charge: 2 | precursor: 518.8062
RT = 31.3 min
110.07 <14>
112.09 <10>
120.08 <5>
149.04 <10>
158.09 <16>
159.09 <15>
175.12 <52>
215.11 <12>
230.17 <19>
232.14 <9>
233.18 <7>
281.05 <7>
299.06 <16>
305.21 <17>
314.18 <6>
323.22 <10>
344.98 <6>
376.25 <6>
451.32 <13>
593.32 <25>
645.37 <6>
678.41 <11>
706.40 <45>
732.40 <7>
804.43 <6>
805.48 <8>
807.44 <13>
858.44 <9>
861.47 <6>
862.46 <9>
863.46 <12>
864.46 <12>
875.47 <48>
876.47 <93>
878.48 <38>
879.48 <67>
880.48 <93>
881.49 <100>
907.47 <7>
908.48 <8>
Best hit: (+304.21)-SGSGLVGR (0.99)
Modifications: a TMTpro tag on the N-terminus; Molecular formula: C37[13C]7H78N12[15N]2O14; Theoretical neutral mass: 1035.5997 Da; Precursor error: -1.8 ppm; Explained intensity: 25%; Cleavages seen: 5 of 7; Protein: Clusterin (CLU, P10909); Order not shown by the fragments: G2-G4
Matched peaks: 112.09 (immonium R-NH3) | 158.09 (y_1-NH3+) | 175.12 (y_1+) | 215.11 (y_2-NH3+) | 232.14 (y_2+) | 305.21 (cleaved tag) | 314.18 (y_3-NH3+) | 593.32 (b_4+) | 645.37 (y_7+) | 678.41 (a_5+) | 706.40 (b_5+) | 805.48 (b_6+)

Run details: Source organism: Homo sapiens. The peptides come from proteins digested with trypsin. Spectra were recorded on Orbitrap Exploris 480 using HCD fragmentation.